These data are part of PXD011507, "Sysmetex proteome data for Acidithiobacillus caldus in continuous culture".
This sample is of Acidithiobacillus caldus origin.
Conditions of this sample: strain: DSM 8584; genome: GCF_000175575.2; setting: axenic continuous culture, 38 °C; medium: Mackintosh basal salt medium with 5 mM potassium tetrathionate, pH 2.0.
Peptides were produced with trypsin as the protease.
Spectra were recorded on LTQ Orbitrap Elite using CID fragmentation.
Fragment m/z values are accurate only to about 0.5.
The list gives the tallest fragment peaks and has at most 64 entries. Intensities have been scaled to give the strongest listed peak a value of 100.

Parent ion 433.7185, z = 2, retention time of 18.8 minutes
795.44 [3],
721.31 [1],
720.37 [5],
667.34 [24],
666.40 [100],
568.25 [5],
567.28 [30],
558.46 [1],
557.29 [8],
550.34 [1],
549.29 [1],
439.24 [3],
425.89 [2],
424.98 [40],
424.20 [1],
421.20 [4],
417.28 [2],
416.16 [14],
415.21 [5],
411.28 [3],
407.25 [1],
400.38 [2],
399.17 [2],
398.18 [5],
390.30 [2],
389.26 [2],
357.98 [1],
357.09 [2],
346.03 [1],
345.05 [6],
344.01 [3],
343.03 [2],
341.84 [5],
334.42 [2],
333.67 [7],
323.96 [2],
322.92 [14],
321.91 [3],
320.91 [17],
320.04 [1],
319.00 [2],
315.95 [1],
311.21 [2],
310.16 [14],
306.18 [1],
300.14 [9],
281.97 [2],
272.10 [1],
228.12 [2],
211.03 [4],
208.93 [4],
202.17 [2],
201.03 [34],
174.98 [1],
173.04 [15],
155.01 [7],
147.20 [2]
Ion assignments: 147.20 (y(1)), 173.04 (a(2)), 201.03 (b(2)), 300.14 (b(3)), 310.16 (y(2)), 333.67 (y(5)^2), 398.18 (y(6)^2), 411.28 (b(4)-NH3), 421.20 (y(3)-H2O), 424.98 (precursor-H2O^2), 439.24 (y(3)), 557.29 (b(5)), 558.46 (b(5) iso1), 567.28 (y(4)), 568.25 (y(4) iso1), 666.40 (y(5)), 667.34 (y(5) iso1), 720.37 (b(6)), 721.31 (b(6) iso1), 795.44 (y(6))
Assignment: AEVQEYK
Confidence: near certain, 99%
Other candidates: n/a
Mods: none; Elemental formula: C38H59N9O14; Theoretical neutral mass: 865.4181 Da; Precursor mass error: +5.0 ppm; Share of listed intensity explained: 71%; Cleavages seen: 6 of 6; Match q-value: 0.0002; Protein's organism: Acidithiobacillus caldus; Order not shown by the fragments: none